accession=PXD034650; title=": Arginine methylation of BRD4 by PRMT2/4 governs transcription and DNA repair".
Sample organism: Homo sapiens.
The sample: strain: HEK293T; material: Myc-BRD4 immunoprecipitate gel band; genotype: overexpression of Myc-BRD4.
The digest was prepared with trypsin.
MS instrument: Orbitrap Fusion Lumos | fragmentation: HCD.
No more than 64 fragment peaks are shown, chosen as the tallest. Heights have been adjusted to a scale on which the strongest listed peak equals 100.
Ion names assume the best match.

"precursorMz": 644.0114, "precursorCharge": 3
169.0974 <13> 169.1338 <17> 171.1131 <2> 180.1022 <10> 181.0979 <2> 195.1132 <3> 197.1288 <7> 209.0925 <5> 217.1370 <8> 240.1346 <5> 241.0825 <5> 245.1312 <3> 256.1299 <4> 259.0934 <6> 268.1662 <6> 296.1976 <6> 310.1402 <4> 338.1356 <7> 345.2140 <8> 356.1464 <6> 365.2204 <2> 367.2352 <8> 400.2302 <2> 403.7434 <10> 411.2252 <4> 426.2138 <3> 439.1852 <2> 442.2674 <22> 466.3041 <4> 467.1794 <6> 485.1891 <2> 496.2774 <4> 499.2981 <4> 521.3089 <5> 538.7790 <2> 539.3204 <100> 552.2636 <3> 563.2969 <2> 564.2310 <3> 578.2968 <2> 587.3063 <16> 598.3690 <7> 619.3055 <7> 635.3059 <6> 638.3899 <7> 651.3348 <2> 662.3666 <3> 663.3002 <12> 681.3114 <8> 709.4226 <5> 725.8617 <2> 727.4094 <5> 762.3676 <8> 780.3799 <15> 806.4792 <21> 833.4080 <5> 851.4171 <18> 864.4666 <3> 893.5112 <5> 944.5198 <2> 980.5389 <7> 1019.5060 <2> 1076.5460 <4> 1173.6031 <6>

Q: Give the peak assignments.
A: 345.2140 = y_3 | 442.2674 = y_4 | 539.3204 = y_5 | 638.3899 = y_6 | 709.4226 = y_7 | 806.4792 = y_8 | 403.7434 = y_8^2 | 893.5112 = y_9 | 980.5389 = y_10 | 356.1464 = b_3 | 485.1891 = b_4 | 681.3114 = b_6 | 780.3799 = b_7 | 851.4171 = b_8 | 521.3089 = y_5-18 | 209.0925 = b_2-18 | 338.1356 = b_3-18 | 467.1794 = b_4-18 | 564.2310 = b_5-18 | 663.3002 = b_6-18 | 762.3676 = b_7-18 | 833.4080 = b_8-18 | 1019.5060 = b_10-18 | 169.0974 = PA internal | 169.1338 = PV-28 internal | 171.1131 = VA internal | 195.1132 = PP internal | 197.1288 = PV internal | 241.0825 = EE-18 internal | 256.1299 = SPA internal | 259.0934 = EE internal | 268.1662 = PAV internal | 296.1976 = PVV internal | 365.2204 = PAVP internal | 367.2352 = PVVA internal | 466.3041 = PVVAV internal | 651.3348 = PEEPVV internal

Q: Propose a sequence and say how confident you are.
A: EPEEPVVAVSSPAVPPPTK
Probability correct: 0.99